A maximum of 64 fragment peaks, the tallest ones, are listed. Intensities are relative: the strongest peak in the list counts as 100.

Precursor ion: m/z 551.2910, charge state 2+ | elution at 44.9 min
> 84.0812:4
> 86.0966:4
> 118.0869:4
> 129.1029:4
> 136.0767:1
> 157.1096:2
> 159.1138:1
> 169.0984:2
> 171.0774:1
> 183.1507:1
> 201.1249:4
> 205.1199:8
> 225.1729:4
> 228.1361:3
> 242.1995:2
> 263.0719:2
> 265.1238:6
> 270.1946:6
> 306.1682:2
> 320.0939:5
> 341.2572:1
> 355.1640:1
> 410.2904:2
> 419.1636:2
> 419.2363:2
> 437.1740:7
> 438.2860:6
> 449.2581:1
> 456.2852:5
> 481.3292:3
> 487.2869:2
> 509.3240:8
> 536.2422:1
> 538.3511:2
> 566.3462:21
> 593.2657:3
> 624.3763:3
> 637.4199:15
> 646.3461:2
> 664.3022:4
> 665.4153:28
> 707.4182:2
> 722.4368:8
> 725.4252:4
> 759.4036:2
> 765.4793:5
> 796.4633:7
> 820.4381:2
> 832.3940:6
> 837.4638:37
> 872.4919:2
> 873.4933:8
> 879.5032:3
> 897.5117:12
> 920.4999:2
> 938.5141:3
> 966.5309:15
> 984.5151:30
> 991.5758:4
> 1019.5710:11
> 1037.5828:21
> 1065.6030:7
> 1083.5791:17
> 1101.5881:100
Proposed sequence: RLPAAGVGDM[Oxidation]V
Estimated probability: 99%
Calculated monoisotopic mass: 1100.5648 Da; Mass error: +2.4 ppm; Matched intensity: 59%; Backbone bonds with an ion: 8 of 10; Protein: Large ribosomal subunit protein uL14 (RPL23, P62829); Neutral mass: 1100.567 Da; Order not shown by the fragments: R1-L2, P3-A4
Ion assignments: 86.10: L/I immonium | 118.09: y1 | 201.12: y2-CH4SO | 228.14: int(AGV) | 242.20: a2 | 265.12: y2 | 270.19: b2 | 320.09: int(GDM[Oxidation]) | 410.29: a4 | 419.16: y4-H2O | 419.24: b9++ | 437.17: y4 | 438.29: b4 | 481.33: a5 | 509.32: b5 | 536.24: y5 | 538.35: a6 | 566.35: b6 | 593.27: y6 | 637.42: a7 | 664.30: y7 | 665.42: b7 | 722.44: b8 | 820.44: b9-NH3 | 832.39: y9 | 837.46: b9 | 920.50: b10-CH4SO | 1101.59: precursor
Further peaks fit a co-eluting peptide: KVIDPATATSV/2 at m/z 551.31, with 205.12: y2 | 306.17: y3 | 341.26: b3 | 456.29: b4 | 624.38: b6 | 646.35: y7 | 725.43: b7 | 796.46: b8 | 897.51: b9

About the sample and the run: organism=Homo sapiens. Sample details: run type: fraction series; strain: SK-N-MC expressing HLA-A*02:01; material: cells; health: Ewing sarcoma; treatment: untreated; extract: HLA class I peptides (bb7.2 immunoprecipitation); fraction: 5. Sample preparation did not include digestion with a protease. MS instrument: Orbitrap Fusion.